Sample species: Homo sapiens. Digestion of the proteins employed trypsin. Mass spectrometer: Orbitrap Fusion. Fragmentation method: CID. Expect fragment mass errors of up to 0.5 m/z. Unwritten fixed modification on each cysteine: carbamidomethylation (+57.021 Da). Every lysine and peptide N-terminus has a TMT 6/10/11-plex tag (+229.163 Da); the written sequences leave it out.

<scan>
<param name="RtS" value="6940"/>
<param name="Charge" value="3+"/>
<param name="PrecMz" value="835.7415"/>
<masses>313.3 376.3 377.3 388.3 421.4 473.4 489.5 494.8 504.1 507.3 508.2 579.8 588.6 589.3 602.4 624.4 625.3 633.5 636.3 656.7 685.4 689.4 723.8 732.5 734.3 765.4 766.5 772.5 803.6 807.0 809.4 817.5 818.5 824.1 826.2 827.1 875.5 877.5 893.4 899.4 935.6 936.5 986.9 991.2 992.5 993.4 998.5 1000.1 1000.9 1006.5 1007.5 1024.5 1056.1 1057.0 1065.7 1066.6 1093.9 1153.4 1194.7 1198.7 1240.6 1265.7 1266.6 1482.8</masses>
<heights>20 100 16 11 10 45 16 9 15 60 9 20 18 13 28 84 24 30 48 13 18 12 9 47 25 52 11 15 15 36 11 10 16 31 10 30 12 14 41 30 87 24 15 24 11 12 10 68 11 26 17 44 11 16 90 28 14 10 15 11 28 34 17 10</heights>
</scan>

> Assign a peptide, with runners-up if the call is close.
SATLSSTESTASEMQEEMK
Confidence: confident

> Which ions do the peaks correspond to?
  376.3 y1
  377.3 y1 M+1
  388.3 b2
  507.3 y2
  508.2 y2 M+1
  602.4 b4
  624.4 b11-H2O++
  633.5 b11++
  636.3 y3
  656.7 y9++
  689.4 b5
  732.5 b13-H2O++
  765.4 y4
  766.5 y4 M+1
  807.0 b14++
  875.5 y5-H2O
  877.5 b7
  893.4 y5
  935.6 b16++
  1000.1 b17++
  1006.5 b8
  1007.5 b8 M+1
  1024.5 y6
  1065.7 b18++
  1153.4 y7
  1194.7 b10
  1240.6 y8
  1265.7 b11
  1266.6 b11 M+1

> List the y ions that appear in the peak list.
y1, y2, y3, y4, y5, y6, y7, y8 and y9.

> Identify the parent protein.
A-kinase anchor protein 12 (AKAP12, Q02952), residues 640 to 658.